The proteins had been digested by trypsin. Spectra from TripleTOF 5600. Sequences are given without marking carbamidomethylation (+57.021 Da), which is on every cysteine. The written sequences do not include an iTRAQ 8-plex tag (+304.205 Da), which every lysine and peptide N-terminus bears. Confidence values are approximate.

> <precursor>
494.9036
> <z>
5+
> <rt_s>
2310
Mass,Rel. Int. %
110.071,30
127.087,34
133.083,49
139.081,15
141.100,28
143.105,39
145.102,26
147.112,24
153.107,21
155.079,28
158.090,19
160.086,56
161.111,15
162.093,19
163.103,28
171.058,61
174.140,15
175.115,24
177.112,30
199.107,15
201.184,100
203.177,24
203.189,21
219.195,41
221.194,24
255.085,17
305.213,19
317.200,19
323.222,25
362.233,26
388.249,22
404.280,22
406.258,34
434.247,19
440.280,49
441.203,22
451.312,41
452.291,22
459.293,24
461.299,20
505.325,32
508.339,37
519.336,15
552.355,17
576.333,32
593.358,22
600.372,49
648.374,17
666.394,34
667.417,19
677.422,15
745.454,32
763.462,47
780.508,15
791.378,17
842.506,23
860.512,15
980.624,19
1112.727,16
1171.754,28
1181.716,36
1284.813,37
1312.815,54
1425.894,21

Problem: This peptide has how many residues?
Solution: It has 18 residues.

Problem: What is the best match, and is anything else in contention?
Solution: TVLQRPLSLIQGPPGTGK, almost certain

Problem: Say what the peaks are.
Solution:
ion	m/z
y1	451.312
y2	508.339
y5	763.462
y6	860.512
b1	406.258
b2	505.325
b7	1112.727
b8++	600.372
b9	1312.815
b10	1425.894
y5-H2O	745.454
y6-H2O	842.506
b8-H2O	1181.716
whole tag	305.213